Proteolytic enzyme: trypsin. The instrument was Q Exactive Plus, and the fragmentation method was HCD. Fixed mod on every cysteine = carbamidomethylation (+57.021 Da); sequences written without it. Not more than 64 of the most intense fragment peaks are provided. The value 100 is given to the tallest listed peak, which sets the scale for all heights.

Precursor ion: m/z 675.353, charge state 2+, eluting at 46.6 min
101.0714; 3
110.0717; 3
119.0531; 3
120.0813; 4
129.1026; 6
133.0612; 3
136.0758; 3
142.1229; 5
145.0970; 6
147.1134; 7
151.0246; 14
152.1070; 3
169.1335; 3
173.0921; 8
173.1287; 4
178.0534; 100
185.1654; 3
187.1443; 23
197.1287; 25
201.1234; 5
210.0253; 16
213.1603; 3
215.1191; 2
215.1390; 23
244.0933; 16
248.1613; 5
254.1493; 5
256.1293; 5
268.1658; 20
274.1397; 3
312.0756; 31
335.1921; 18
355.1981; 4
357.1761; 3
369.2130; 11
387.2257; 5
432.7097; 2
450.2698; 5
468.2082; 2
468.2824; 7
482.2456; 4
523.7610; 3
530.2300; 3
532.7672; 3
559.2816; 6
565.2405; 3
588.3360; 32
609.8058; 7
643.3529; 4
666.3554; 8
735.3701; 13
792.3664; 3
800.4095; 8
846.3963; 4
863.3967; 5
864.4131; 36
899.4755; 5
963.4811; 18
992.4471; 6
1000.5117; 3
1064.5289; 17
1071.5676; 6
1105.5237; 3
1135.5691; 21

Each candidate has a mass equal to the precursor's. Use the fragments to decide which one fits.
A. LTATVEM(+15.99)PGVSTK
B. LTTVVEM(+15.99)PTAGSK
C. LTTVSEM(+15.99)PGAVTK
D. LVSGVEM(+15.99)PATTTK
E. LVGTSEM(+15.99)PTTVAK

LTATVEM(+15.99)PGVSTK, choice A.

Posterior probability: 0.99
Fragment assignments: y1-H2O (129.10) | internal TA-CO (145.10) | y1 (147.11) | internal TA (173.09) | internal TV-CO (173.13) | a2 (187.14) | b2-H2O (197.13) | internal TV (201.12) | b2 (215.14) | y2 (248.16) | internal PGV (254.15) | internal TAT-H2O (256.13) | b3-H2O (268.17) | internal TAT (274.14) | y3 (335.19) | b4-H2O (369.21) | b4 (387.23) | y8^2+ (432.71) | b5-H2O (468.28) | y9^2+ (482.25) | y10-H2O^2+ (523.76) | y10^2+ (532.77) | y11-H2O^2+ (559.28) | y6 (588.34) | y12-H2O^2+ (609.81) | precursor-CH4SO^2+ (643.35) | y7 (735.37) | y8-CH4SO (800.41) | y8-H2O (846.40) | y8 (864.41) | y9 (963.48) | y10 (1064.53) | y11-CH4SO (1071.57) | y11 (1135.57)